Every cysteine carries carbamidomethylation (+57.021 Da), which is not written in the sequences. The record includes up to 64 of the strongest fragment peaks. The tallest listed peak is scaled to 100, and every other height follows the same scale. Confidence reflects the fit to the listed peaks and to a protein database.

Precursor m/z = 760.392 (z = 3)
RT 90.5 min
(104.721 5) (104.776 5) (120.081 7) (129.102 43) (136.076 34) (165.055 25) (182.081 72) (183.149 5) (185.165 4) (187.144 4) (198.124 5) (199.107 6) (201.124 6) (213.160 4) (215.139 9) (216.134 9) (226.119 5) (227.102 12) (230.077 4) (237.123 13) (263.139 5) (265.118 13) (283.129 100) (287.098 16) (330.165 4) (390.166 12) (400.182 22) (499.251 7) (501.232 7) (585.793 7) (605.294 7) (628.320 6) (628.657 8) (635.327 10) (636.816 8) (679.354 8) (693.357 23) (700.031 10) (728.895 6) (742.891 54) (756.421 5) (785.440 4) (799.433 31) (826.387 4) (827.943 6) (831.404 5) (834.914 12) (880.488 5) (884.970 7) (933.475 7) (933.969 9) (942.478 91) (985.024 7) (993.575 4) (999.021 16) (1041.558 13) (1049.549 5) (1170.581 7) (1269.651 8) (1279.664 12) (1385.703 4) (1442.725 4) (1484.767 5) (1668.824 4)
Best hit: KSPEYPEGRDIIVIGNDITY
Certainty: confident
Not ruled out: n/a
Modifications: none; Chemical formula: C102H159N25O34; Monoisotopic mass: 2278.1481 Da; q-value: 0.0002; Protein: Acetyl-CoA carboxylase 1 (ACACA, Q13085); Position in protein: 1667-1686; Observed mass: 2278.154 Da; Order not fixed by the main ion series: K1-S2, P3-Y5, P6-I11
Fragment assignments: 136.076 = Imm-Y, 182.081 = y1, 185.165 = int IV-CO, 187.144 = int IT-CO, 198.124 = b2-H2O, 199.107 = b2-NH3, 213.160 = int IV, 215.139 = int IT, 216.134 = b2, 227.102 = int PE, 230.077 = int ND, 265.118 = y2-H2O, 283.129 = y2, 287.098 = int GND, 330.165 = int DIT, 390.166 = int PEY, 400.182 = int IGND, 605.294 = b5, 636.816 = b11++, 693.357 = b12++, 742.891 = b13++, 799.433 = b14++, 827.943 = b15++, 884.970 = b16++, 933.475 = b17-H2O++, 933.969 = b17-NH3++, 942.478 = b17++, 999.021 = b18++, 1049.549 = b19++, 1385.703 = b12, 1484.767 = b13

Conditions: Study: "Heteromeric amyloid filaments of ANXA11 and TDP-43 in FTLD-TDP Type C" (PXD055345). Species of origin: Homo sapiens. Recorded for this sample: material: prefrontal cortex, sarkosyl-insoluble filament extract; clinical group: FTLD-TDP type C; extract: sarkosyl-insoluble, chymotrypsin digest; fraction: 3. The enzyme used for digestion was chymotrypsin. Run on Q Exactive Plus, fragmented with HCD.